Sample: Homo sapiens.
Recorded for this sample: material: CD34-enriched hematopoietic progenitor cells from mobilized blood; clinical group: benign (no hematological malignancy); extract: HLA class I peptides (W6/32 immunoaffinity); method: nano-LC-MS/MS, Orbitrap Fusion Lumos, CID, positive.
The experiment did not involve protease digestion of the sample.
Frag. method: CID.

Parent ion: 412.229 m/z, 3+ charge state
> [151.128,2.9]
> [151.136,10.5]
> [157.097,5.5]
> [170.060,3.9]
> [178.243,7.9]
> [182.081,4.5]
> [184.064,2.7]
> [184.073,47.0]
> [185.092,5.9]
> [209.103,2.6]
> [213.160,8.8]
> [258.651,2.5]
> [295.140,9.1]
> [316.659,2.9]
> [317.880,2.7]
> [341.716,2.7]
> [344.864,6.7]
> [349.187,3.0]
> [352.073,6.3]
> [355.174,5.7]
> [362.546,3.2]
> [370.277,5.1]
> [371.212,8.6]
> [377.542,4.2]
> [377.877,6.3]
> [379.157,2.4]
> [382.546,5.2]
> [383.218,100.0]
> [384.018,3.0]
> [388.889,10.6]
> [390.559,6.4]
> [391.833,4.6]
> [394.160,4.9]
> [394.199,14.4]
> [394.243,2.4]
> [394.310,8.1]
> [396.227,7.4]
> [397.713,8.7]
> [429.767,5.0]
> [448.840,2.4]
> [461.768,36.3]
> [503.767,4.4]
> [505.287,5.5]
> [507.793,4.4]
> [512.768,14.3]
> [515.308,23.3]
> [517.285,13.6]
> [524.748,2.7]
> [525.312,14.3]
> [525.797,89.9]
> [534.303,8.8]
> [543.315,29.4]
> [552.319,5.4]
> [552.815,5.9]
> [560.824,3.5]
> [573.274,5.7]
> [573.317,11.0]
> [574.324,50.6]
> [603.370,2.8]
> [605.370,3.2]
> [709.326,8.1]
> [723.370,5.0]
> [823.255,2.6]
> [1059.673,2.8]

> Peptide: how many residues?
Residue count: 10.

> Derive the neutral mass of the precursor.
Take the m/z, subtract 1.00728, multiply what remains by 3, and you get 1233.665 Da.

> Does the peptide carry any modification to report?
No modification to report.

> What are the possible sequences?
1. SPQYRLRIAM - 99%

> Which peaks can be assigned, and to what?
383.218 y9 3+, 525.797 y8 2+, 574.324 y9 2+, 461.768 y7 2+, 543.315 b9 2+, 517.285 y8-NH3 2+, 295.140 b3-H2O, 534.303 b9-H2O 2+, 185.092 b2, 157.097 a2, 507.793 b8 2+, 316.659 b5 2+, 603.370 y5